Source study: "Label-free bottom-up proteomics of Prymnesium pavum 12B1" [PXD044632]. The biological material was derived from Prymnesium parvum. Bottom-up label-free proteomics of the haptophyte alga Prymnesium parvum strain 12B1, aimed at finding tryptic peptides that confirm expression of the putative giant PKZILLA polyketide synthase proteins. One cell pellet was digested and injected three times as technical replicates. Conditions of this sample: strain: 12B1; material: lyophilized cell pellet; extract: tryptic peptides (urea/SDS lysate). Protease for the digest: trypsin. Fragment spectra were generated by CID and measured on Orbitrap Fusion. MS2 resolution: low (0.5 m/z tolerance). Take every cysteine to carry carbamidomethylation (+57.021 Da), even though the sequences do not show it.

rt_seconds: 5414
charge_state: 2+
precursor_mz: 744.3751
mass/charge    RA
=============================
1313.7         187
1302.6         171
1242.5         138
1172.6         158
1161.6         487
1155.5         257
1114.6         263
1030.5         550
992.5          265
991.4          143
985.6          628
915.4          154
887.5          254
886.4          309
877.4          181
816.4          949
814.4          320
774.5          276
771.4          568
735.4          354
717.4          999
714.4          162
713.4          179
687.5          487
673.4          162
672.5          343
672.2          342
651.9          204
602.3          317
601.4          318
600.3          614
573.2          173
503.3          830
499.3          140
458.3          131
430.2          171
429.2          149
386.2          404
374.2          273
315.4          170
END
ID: GGVIMDVVDVEQAR
Conf.: confident
Chemical formula: C62H106N18O22S
Precursor error: -6.3 ppm
Explained intensity: 63%
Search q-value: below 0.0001
Source protein: pyridoxal 5'-phosphate synthase (glutamine hydrolyzing) (AB1Y20_006177, A0AB34J3T8)
Neutral mass: 1486.736 Da
Stretches of unproven order: V3-I4
Fragment assignments:
| m/z | ion |
|---|---|
| 374.2 | y3 |
| 503.3 | y4 |
| 602.3 | y5 |
| 717.4 | y6 |
| 816.4 | y7 |
| 915.4 | y8 |
| 1030.5 | y9 |
| 1161.6 | y10 |
| 687.5 | y12++ |
| 458.3 | b5 |
| 573.2 | b6 |
| 672.2 | b7 |
| 771.4 | b8 |
| 886.4 | b9 |
| 985.6 | b10 |
| 1114.6 | b11 |
| 1242.5 | b12 |
| 1313.7 | b13 |
| 430.2 | a5 |
| 735.4 | prec-H2O++ |